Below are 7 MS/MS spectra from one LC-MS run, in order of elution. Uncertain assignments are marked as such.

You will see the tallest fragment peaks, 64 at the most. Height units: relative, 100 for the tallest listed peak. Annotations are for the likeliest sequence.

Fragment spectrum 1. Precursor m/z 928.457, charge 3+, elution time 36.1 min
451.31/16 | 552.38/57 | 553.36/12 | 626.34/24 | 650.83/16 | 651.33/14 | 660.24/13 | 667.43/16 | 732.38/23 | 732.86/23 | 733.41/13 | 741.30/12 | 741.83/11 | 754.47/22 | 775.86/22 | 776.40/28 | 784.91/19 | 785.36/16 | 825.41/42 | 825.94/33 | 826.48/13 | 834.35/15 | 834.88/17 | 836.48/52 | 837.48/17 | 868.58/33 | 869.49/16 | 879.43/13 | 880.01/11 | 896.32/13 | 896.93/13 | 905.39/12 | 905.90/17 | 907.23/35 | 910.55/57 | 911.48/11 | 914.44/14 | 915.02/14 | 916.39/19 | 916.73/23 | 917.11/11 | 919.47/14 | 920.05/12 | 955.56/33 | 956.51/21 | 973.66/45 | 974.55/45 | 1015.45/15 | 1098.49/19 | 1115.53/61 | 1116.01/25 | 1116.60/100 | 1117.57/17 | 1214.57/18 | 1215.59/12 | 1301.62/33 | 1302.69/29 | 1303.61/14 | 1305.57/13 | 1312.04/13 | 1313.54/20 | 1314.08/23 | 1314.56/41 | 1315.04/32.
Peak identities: 451.31: y1 +K(+304.21), 552.38: y2 +T, 667.43: y3 +D, 754.47: y4 +S, 868.58: y5 +N, 955.56: y6 +S, 1115.53: y7 +C(+57.02), 1214.57: y8 +V, 1301.62: y9 +S, 626.34: b3 +(+304.21)-AYS, 836.48: b5 +PL, 973.66: b6 +H, 741.30: b12²⁺, 784.91: b13²⁺ +S, 834.35: b14²⁺ +V, 914.44: b15²⁺ +C(+57.02), 1015.45: b17²⁺ +SN, 1116.01: b19²⁺ +SD, 1098.49: y7-NH3, 825.41: b14-H2O²⁺, 553.36: y2 M+1, 837.48: b5 M+1, 869.49: y5 M+1, 956.51: y6 M+1, 1215.59: y8 M+1, 1302.69: y9 M+1
Best hit: (+304.21)-AYSPLHGGSGSYSVC(+57.02)SNSDTK(+304.21) as its M+1 isotope
Certainty: very strong, 98%
Share of listed intensity explained: 45%; Protein match: Store-operated calcium entry-associated regulatory factor (SARAF, Q96BY9); Taxon: Homo sapiens; Neutral mass: 2782.349 Da (M+1 peak)

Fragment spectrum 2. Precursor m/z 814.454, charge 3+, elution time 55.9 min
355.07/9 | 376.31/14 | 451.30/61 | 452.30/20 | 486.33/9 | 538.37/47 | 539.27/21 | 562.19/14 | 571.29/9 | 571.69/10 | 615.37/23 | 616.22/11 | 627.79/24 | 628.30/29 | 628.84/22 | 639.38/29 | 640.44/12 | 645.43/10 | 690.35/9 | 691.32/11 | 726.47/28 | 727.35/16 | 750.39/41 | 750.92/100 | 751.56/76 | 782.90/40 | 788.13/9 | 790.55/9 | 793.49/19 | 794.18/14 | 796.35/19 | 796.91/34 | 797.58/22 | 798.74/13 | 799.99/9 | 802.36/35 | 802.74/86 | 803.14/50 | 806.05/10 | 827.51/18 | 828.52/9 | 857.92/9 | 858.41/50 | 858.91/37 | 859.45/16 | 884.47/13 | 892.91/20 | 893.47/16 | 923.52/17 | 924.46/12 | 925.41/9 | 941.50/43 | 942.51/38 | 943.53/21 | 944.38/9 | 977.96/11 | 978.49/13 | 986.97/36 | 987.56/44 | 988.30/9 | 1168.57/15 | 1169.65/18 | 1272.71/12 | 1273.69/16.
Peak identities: 451.30: y1 +K(+304.21), 538.37: y2 +S, 639.38: y3 +T, 726.47: y4 +S, 827.51: y5 +T, 941.50: y6 +N, 1168.57: y8 +NI, 376.31: b1 +(+304.21)-A, 615.37: b4 +APA, 884.47: b7 +PTA, 1272.71: b11, 750.92: b13²⁺ +NI, 858.41: b15²⁺ +NT, 923.52: y6-H2O, 571.29: b10-H2O²⁺, 627.79: b11-H2O²⁺, 452.30: y1 M+1, 539.27: y2 M+1, 616.22: b4 M+1, 640.44: y3 M+1, 727.35: y4 M+1, 828.52: y5 M+1
Best hit: (+304.21)-AAPAPTASSTININTSTSK(+304.21) as its M+1 isotope
Certainty: strong, 90%
Share of listed intensity explained: 38%; Protein match: CDK2-associated and cullin domain-containing protein 1 (CACUL1, Q86Y37); Taxon: Homo sapiens; Neutral mass: 2440.340 Da (M+1 peak)

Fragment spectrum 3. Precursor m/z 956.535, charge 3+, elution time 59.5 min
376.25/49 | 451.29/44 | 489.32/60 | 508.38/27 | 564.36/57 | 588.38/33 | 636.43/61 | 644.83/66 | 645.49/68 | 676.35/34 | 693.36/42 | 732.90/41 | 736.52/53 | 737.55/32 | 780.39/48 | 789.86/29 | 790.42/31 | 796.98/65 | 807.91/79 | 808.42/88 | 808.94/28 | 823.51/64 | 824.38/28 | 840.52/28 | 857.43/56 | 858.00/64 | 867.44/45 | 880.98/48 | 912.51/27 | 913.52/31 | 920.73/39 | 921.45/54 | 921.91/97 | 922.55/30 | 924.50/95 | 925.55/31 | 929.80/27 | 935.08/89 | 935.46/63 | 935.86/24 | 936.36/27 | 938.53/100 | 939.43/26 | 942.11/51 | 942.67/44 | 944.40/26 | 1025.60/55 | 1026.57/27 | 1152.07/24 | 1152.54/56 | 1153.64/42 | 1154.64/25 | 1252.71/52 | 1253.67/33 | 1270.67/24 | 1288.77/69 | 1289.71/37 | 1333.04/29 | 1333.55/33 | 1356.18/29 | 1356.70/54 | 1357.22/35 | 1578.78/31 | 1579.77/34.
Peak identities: 451.29: y1 +K(+304.21), 564.36: y2 +L, 736.52: y4 +GD, 823.51: y5 +S, 924.50: y6 +T, 1025.60: y7 +T, 1153.64: y8 +Q, 1252.71: y9 +V, 1578.78: y12 +PND, 790.42: y12²⁺, 588.38: b5²⁺, 1288.77: b6 +L, 808.42: b9²⁺ +PND, 857.43: b10²⁺ +V, 921.91: b11²⁺ +Q, 1152.54: b16²⁺, 912.51: b11-H2O²⁺, 824.38: y5 M+1, 925.55: y6 M+1, 1026.57: y7 M+1, 1154.64: y8 M+1, 1253.67: y9 M+1, 1289.71: b6 M+1, 1579.77: y12 M+1
Best hit: (+304.21)-K(+304.21)YSSTLPNDVQTTSGDLK(+304.21) as its M+1 isotope
Certainty: very strong, 98%
Share of listed intensity explained: 40%; Protein match: Mitochondrial nucleoid-associated protein 1 (MTNAP1, Q9BSJ5); Taxon: Homo sapiens; Neutral mass: 2866.583 Da (M+1 peak)

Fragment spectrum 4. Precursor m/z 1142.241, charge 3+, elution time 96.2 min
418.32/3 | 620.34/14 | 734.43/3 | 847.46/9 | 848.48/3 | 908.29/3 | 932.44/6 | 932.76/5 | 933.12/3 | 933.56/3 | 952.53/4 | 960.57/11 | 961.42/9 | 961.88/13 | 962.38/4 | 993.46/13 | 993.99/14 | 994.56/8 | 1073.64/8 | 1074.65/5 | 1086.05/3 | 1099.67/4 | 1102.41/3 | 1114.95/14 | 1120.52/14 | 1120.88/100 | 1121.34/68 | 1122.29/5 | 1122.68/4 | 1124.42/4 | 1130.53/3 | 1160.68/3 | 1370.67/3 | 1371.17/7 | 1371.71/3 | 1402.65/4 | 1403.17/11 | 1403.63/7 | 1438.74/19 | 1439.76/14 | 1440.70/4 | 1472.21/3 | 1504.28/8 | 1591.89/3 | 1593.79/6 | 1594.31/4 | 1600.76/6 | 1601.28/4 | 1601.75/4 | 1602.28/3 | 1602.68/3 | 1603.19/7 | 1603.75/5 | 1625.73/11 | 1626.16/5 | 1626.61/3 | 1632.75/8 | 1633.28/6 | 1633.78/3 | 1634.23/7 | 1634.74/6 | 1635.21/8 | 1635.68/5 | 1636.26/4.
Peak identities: 1591.89: y10, 993.46: y14²⁺, 1403.17: y22²⁺, 418.32: b1 +(+304.21)-L, 620.34: b3 +SD, 734.43: b5 +GG, 847.46: b6 +L, 960.57: b7 +L, 1073.64: b8 +L, 1160.68: b9 +S, 1438.74: b11 +YD, 1099.67: b18²⁺, 1625.73: b24²⁺, 848.48: b6 M+1, 1074.65: b8 M+1, 1439.76: b11 M+1
Best hit: (+304.21)-LSDGGLLLSYDGSSYTTYM(+15.99)K(+304.21)EEVDR as its M+1 isotope
Certainty: strong, 90%
Share of listed intensity explained: 24%; Protein match: Acetyl-CoA carboxylase 1 (ACACA, Q13085); Taxon: Homo sapiens; Neutral mass: 3423.701 Da (M+1 peak)

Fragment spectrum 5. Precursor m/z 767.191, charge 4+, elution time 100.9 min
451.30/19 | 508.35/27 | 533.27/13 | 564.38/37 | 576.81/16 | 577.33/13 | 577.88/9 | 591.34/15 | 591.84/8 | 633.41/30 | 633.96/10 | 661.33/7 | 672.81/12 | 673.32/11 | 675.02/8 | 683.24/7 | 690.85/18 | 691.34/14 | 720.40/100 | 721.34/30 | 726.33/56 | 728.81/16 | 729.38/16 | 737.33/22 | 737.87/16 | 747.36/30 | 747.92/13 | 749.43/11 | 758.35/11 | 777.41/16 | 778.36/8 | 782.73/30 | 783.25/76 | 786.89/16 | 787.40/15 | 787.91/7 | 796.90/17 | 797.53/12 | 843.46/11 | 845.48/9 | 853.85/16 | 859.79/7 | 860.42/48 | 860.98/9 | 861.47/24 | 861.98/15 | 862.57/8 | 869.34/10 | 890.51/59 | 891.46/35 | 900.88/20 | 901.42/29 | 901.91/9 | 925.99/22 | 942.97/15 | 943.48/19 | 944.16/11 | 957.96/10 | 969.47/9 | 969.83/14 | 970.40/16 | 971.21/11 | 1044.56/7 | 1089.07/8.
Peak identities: 451.30: y1 +K(+304.21), 508.35: y2 +G, 720.40: y4 +PN(+0.98), 796.90: y9²⁺, 942.97: y11²⁺ +YE, 1089.07: y14²⁺ +PGH, 726.33: y14³⁺, 533.27: b2 +(+304.21)-VE, 777.41: b4 +PF, 890.51: b5 +L, 1044.56: b7 +PG, 591.34: b8²⁺ +H, 672.81: b9²⁺ +Y, 737.33: b10²⁺ +E, 786.89: b11²⁺ +V, 843.46: b12²⁺ +L, 900.88: b13²⁺ +D, 783.25: b15³⁺ +LK(+304.21), 721.34: y4 M+1, 778.36: b4 M+1, 891.46: b5 M+1
Best hit: (+304.21)-VEPFLPGHYEVLDLK(+304.21)PN(+0.98)GK(+304.21)
Certainty: strong, 95%
Share of listed intensity explained: 47%; Protein match: Asparagine synthetase [glutamine-hydrolyzing] (ASNS, P08243); Taxon: Homo sapiens; Neutral mass: 3064.735 Da

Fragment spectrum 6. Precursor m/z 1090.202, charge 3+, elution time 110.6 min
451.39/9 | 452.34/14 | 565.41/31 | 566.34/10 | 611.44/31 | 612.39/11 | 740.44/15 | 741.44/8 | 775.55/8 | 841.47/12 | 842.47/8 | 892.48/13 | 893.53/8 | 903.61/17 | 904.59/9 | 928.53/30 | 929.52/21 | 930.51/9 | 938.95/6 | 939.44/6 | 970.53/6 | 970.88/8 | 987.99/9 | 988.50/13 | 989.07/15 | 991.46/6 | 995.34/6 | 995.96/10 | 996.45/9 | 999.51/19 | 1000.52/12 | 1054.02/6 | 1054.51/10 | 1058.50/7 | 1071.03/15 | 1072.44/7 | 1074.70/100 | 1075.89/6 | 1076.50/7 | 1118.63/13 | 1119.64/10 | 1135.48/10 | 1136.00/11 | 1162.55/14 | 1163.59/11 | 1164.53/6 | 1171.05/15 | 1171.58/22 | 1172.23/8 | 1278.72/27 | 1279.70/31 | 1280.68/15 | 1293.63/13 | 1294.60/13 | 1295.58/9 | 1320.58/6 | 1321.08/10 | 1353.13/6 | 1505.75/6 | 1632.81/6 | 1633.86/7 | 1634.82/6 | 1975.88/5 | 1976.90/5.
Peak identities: 451.39: y1 +K(+304.21), 611.44: y2 +C(+57.02), 740.44: y3 +E, 841.47: y4 +T, 928.53: y5 +S, 999.51: y6 +A, 1162.55: y7 +Y, 1293.63: y8 +M, 995.96: y16²⁺, 452.34: b1 +(+304.21)-F, 565.41: b2 +L, 775.55: b4 +PL, 991.46: b6 +Q(+0.98)S, 1279.70: b8 +QC(+57.02), 1505.75: b10 +PE, 1633.86: b12 +GA, 903.61: b14²⁺ +GD, 938.95: b15²⁺ +A, 1975.88: b16 +V, 988.50: b16²⁺, 1054.02: b17²⁺ +M, 1136.00: b18²⁺ +Y, 1171.05: b19²⁺ +A, 1320.58: b22-H2O²⁺, 566.34: b2 M+1, 612.39: y2 M+1, 741.44: y3 M+1, 842.47: y4 M+1, 929.52: y5 M+1, 1000.52: y6 M+1, 1163.59: y7 M+1, 1280.68: b8 M+1, 1294.60: y8 M+1, 1634.82: b12 M+1, 1976.90: b16 M+1
Best hit: (+304.21)-FLPLQ(+0.98)SQC(+57.02)PEGAGDAVMYASTEC(+57.02)K(+304.21)
Certainty: moderate, 70%
Runners-up: (+304.21)-FLPLQSQC(+57.02)PEGAGDAVMYASTEC(+57.02)K(+304.21) as its M+1 isotope (very weak, 10%); (+304.21)-FLPLQSQ(+0.98)C(+57.02)PEGAGDAVMYASTEC(+57.02)K(+304.21) (very weak, 10%)
The extra dalton could be deamidation or an isotope peak.
Protein match: Kelch-like ECH-associated protein 1 (KEAP1, Q14145); Taxon: Homo sapiens; Neutral mass: 3267.584 Da

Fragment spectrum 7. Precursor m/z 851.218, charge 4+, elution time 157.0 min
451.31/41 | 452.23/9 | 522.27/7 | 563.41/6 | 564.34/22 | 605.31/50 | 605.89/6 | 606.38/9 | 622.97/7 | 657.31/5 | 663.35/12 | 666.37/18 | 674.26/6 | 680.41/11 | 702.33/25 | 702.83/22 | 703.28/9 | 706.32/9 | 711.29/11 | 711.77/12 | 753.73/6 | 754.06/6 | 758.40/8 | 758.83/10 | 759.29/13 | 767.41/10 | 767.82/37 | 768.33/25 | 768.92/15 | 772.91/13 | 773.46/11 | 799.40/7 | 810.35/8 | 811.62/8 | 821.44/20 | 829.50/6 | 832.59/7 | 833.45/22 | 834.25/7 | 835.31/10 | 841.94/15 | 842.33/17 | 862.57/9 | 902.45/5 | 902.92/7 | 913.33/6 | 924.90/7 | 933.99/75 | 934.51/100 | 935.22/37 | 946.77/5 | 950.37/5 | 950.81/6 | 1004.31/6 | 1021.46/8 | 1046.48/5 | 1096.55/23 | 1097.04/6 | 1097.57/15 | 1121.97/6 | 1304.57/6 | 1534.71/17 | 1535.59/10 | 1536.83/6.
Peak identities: 451.31: y1 +K(+304.21), 564.34: y2 +L, 663.35: y3 +V, 799.40: y12²⁺, 934.51: y15²⁺ +PAT, 666.37: b3 +(+304.21)-TFI, 767.41: b4 +T, 711.29: b10²⁺, 1534.71: b11 +I, 767.82: b11²⁺, 902.92: b14²⁺ +PAT, 452.23: y1 M+1, 1535.59: b11 M+1
Best hit: (+304.21)-TFITSDFM(+15.99)TGIPATPGNEIPVEVVLK(+304.21) as its M+1 isotope
Certainty: strong, 90%
Share of listed intensity explained: 32%; Protein match: GMP synthase [glutamine-hydrolyzing] (GMPS, P49915); Taxon: Homo sapiens; Neutral mass: 3400.843 Da (M+1 peak)

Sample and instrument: The biological source of the sample is Homo sapiens. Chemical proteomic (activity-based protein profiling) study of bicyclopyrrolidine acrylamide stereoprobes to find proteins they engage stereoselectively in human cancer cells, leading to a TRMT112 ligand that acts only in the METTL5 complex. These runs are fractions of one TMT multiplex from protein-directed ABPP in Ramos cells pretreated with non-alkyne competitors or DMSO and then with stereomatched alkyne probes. Recorded for this sample: strain: Ramos; material: cells; extract: streptavidin enrichment of probe-labelled proteins (protein-directed ABPP); method: TMT multiplex, MS3, Orbitrap; multiplexed conditions: DMSO or competitors FWG-1A, FWG-1B, FWG-2A, FWG-2B (50 µM, 3 h) followed by alkyne probes FWG-3A, FWG-3B, FWG-4A, FWG-4B (10 µM, 1 h); fraction: 08. The protease used was trypsin. Spectra were acquired by CID fragmentation. Fragments were measured at unit resolution, so match them within 0.5 m/z.